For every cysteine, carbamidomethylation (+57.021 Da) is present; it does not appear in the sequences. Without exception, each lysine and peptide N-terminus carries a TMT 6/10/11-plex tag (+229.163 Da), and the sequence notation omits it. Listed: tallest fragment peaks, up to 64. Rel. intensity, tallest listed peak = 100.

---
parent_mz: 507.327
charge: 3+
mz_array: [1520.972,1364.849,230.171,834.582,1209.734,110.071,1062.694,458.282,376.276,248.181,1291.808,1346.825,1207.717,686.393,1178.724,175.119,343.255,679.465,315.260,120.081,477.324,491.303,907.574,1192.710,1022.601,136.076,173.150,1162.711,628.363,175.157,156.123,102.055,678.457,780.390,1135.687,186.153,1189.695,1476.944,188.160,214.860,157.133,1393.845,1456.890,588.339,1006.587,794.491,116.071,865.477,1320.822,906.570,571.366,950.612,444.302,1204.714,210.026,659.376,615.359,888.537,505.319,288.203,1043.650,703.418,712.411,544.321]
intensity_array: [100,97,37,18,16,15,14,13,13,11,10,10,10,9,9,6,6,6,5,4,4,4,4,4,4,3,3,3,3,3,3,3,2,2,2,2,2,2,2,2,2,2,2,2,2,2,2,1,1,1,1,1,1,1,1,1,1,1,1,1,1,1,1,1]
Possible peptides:
#1 DLIDKTK | 0.85
#2 LDIDKTK | 0.05
Formula: C60[13C]12H125N12[15N]3O19; Theoretical neutral mass: 1518.9590 Da; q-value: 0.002; Organism: Homo sapiens; Residues the ladder does not order: D1-L2
Assignments (best match):
230.171,whole tag
376.276,y1
458.282,b2
477.324,y2
571.366,b3
686.393,b4
834.582,y3
1043.650,b5
1062.694,y5

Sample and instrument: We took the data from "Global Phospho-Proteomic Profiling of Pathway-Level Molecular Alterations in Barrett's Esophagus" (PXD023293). Sample origin: Homo sapiens. Sample details: material: esophageal biopsy; multiplexed: Barrett's esophagus, paired adjacent normal and non-Barrett's control biopsies. Proteins were subjected to digestion with trypsin. Mass spectrometer used: Q Exactive HF-X. The software merged each recognised isotope cluster into one peak at charge 1.